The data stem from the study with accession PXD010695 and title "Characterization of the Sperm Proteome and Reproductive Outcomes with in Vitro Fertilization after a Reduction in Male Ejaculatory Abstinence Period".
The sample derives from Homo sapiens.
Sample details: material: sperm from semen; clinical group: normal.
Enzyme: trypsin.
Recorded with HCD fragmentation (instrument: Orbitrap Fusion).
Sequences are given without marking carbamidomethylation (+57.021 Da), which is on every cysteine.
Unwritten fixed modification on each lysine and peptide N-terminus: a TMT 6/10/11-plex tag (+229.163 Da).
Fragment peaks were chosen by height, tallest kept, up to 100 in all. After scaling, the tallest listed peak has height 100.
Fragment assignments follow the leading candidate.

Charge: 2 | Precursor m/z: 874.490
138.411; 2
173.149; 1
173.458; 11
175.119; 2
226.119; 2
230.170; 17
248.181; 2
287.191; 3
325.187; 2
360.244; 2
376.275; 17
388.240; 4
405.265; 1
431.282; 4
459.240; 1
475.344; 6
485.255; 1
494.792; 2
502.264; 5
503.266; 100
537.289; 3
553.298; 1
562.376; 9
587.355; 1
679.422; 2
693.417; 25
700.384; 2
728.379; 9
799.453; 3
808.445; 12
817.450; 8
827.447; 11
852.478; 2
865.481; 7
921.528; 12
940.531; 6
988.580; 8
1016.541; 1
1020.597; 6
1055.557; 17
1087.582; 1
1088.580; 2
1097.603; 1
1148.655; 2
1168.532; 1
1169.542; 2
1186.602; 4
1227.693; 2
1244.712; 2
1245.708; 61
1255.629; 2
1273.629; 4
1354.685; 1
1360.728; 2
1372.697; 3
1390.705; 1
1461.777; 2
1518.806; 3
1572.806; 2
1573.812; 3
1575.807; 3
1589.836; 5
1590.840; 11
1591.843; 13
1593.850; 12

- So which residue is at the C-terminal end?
  Lysine (K)

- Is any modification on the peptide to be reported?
  Negative.

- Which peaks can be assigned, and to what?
  y1+ 376.275
y2+ 475.344
y3+ 562.376
y4+ 693.417
y5+ 808.445
y6+ 921.528
y7+ 1020.597
y8+ 1148.655
y9+ 1245.708
y10+ 1360.728
y11+ 1461.777
b1+ 287.191
b2+ 388.240
b3+ 503.266
b5+ 728.379
b6+ 827.447
b7+ 940.531
b8+ 1055.557
b9+ 1186.602
b10+ 1273.629
b11+ 1372.697
y9-H2O+ 1227.693
b3-H2O+ 485.255
b10-H2O+ 1255.629
b11-H2O+ 1354.685
a2+ 360.244
a5+ 700.384
a6+ 799.453
parent-H2O++ 865.481
internal PQ 226.119
internal PQV 325.187
internal PQVID 553.298
intact tag 230.170

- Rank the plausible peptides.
  GTDPQVIDMSVK 99%

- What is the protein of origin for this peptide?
  Intermembrane lipid transfer protein VPS13A (VPS13A, Q96RL7), residues 1636 to 1647.

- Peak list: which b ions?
  b1, b2, b3, b5, b6, b7, b8, b9, b10 and b11.